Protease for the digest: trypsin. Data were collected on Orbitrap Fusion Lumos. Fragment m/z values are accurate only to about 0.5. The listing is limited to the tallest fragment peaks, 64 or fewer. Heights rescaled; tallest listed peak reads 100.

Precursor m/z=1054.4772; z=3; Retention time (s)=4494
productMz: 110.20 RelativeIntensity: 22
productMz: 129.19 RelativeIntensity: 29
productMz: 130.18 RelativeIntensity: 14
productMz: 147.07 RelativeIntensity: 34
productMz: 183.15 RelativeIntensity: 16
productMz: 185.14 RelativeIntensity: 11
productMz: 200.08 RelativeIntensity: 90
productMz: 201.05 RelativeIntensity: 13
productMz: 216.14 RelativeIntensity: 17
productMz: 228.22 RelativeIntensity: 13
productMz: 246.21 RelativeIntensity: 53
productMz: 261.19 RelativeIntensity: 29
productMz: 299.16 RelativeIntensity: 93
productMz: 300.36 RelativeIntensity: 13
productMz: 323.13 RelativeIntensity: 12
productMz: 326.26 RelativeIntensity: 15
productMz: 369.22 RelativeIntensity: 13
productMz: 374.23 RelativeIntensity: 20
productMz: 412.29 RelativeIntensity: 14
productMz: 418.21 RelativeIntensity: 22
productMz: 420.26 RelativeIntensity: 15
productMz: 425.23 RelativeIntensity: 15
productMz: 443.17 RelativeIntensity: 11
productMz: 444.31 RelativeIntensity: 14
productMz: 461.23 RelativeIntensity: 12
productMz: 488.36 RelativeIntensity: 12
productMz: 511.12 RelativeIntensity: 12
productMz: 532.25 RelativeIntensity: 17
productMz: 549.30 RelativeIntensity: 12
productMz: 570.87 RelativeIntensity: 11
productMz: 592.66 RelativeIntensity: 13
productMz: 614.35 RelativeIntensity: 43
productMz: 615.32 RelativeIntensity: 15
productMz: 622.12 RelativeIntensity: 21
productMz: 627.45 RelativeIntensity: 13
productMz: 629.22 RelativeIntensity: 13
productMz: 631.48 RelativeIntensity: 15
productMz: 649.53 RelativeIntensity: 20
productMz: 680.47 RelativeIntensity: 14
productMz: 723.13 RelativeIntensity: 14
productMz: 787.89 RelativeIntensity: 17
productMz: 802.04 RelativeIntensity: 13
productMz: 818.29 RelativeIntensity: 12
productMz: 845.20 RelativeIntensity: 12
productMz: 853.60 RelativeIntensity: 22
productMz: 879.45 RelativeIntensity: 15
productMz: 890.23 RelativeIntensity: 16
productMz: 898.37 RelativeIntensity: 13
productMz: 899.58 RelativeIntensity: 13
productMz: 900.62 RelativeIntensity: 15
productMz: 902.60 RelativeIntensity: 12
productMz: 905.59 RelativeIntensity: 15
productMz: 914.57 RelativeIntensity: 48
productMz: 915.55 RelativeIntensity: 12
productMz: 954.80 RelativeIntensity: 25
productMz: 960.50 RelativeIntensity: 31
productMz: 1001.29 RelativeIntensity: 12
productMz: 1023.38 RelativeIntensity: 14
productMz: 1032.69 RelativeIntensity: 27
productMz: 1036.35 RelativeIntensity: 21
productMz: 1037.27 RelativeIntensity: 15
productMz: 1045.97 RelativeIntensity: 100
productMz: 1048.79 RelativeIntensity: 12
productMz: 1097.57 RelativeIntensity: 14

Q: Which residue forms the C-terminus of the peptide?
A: K (lysine).

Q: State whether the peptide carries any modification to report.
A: Yes, carbamidomethylation on C1.

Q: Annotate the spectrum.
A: y1 +K at 147.07, y2 +V at 246.21, y4 +GD at 418.21, y6 +PV at 614.35, y10 at 960.50, y11 +H at 1097.57, y11(2+) at 549.30, y15(2+) at 787.89, b5 at 622.12, b7 +MH at 890.23, b12(2+) at 680.47, y19(2+) or y28(3+) at 1001.29, precursor-H2O(3+) at 1048.79, y6+i at 615.32

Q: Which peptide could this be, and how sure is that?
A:
* C(+57.02)MQMAMHGVDTPIDYLNSHGTSTPVGDVK, probability 99%

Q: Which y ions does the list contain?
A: y1, y2, y4, y6, y10, y11 and y15.

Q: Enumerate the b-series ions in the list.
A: b5, b7 and b12.